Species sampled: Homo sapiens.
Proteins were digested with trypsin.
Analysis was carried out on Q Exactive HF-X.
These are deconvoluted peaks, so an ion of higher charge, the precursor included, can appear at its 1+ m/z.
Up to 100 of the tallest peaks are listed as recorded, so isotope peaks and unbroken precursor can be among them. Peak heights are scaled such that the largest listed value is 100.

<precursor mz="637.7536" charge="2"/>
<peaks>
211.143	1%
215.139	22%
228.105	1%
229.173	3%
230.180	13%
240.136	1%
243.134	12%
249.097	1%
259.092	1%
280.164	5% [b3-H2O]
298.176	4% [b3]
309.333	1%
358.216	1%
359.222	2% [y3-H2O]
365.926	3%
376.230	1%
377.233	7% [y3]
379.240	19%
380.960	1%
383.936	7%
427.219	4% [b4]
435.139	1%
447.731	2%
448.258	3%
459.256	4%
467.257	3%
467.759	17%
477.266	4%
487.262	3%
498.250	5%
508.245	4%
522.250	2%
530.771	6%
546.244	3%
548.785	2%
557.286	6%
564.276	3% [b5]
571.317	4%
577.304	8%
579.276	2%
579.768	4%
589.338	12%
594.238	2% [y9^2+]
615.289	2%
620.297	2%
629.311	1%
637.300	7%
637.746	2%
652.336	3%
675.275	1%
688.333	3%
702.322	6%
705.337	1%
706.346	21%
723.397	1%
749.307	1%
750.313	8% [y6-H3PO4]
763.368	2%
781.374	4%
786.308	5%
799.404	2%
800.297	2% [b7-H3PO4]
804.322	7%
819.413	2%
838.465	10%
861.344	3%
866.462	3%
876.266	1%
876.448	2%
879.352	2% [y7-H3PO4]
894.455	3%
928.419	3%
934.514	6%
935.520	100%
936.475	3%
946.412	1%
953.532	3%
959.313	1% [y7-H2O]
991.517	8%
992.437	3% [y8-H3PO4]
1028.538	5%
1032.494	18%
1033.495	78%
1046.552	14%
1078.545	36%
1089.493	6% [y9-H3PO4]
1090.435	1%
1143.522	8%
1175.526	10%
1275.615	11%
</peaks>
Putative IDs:
#1 SPLEHS[Phospho]S[Phospho]PEK[Label:2H(4)], 90%
Mods: phosphorylation on S6, phosphorylation on S7 and a SILAC label on K10
Molecular formula: C47H73[2H]4N13O24P2
Theoretical neutral mass: 1273.4931 Da
Error: -0.3 ppm
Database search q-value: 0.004
Protein match: Unconventional myosin-IXb (MYO9B, Q13459)
Protein positions: 1109-1118
Neutral mass: 1273.493 Da